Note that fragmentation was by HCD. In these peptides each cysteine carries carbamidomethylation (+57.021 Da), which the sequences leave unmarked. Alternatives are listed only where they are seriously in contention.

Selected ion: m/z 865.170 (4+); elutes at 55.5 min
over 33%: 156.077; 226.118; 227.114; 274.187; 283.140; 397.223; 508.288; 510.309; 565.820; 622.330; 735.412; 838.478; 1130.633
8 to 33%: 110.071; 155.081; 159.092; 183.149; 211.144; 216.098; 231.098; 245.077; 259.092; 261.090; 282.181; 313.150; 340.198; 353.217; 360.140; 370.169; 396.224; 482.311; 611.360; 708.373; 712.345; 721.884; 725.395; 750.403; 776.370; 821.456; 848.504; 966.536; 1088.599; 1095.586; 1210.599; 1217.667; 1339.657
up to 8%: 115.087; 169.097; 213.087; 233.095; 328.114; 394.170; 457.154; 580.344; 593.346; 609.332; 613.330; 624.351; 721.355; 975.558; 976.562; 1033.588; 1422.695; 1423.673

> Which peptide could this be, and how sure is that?
PLWITNLQEDETEEMEGPQSPGQLLNPALAH
P(correct): 99%

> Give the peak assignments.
{"immonium H": 110.07, "internal-GP": 155.08, "y1": 156.08, "immonium W": 159.09, "internal-PA": 169.10, "a2": 183.15, "b2": 211.14, "internal-ET-H2O": 213.09, "internal-TN": 216.10, "internal-PQ": 226.12, "y2": 227.11, "internal-ET": 231.10, "internal-EM-CO": 233.10, "internal-ED": 245.08, "internal-EE": 259.09, "internal-EM": 261.09, "internal-PAL": 282.18, "internal-GPQ": 283.14, "internal-PQS": 313.15, "y3": 340.20, "internal-PALA": 353.22, "internal-ETE": 360.14, "internal-GPQS": 370.17, "internal-PGQL": 396.22, "b3": 397.22, "a4": 482.31, "y5": 508.29, "b4": 510.31, "y11^2": 565.82, "b5-H2O": 593.35, "y12^2": 609.33, "b5": 611.36, "y6": 622.33, "b6-NH3": 708.37, "y14^2": 721.88, "b6": 725.40, "y7": 735.41, "y15^2": 750.40, "b7-NH3": 821.46, "b7": 838.48, "y8": 848.50, "b8": 966.54, "y9": 976.56, "y10": 1033.59, "b9": 1095.59, "y11": 1130.63, "b10": 1210.60, "y12": 1217.67, "b11": 1339.66, "b12-H2O": 1422.70, "b12-NH3": 1423.67}

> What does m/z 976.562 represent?
Peak m/z 976.562 -> y9: the last 9 residues (QLLNPALAH), charge 1+.